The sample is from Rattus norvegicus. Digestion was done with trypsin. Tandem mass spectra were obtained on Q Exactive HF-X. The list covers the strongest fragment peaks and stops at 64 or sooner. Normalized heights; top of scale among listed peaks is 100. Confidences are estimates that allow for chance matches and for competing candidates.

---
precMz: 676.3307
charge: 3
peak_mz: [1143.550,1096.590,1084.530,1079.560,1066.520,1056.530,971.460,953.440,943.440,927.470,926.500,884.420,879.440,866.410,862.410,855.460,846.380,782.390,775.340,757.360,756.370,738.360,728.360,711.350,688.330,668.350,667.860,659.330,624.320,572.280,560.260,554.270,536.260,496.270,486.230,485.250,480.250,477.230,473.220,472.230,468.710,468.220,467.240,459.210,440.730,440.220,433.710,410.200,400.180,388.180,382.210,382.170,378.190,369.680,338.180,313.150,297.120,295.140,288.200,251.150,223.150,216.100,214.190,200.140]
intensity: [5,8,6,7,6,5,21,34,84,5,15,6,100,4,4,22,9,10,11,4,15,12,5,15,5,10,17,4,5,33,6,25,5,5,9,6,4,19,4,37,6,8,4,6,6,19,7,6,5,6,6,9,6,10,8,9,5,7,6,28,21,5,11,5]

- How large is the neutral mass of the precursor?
  By the relation M = (m/z − 1.00728) × 3, M is 2025.970 Da.

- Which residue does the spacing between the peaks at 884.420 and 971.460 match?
  For a gap of 87.040, the match is serine (S), with residue mass 87.032.

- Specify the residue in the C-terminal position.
  Arginine, R.

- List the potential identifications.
  HLSFSPSQSLPASQTHM[+15.9949]R
Match confidence: 99%

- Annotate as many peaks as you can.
  459.210: y3 | 560.260: y4 | 688.330: y5 | 775.340: y6 | 388.180: y6++ | 846.380: y7 | 943.440: y8 | 472.230: y8++ | 1056.530: y9 | 1143.550: y10 | 728.360: y13++ | 251.150: b2 | 338.180: b3 | 485.250: b4 | 572.280: b5 | 756.370: b7 | 884.420: b8 | 971.460: b9 | 486.230: b9++ | 1084.530: b10 | 624.320: y5-CH4SO | 711.350: y6-CH4SO | 782.390: y7-CH4SO | 879.440: y8-CH4SO | 1079.560: y10-CH4SO | 467.240: b4-H2O | 554.270: b5-H2O | 738.360: b7-H2O | 369.680: b7-H2O++ | 866.410: b8-H2O | 433.710: b8-H2O++ | 953.440: b9-H2O | 477.230: b9-H2O++ | 1066.520: b10-H2O | 295.140: internal-PSQ-H2O | 313.150: internal-PSQ | 400.180: internal-SPSQ

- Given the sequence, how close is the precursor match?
  The error is +0.6 ppm, given a calculated m/z of 676.3303.

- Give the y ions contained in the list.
  y3, y4, y5, y6, y7, y8, y9, y10 and y13.

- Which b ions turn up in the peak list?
  b2, b3, b4, b5, b7, b8, b9 and b10.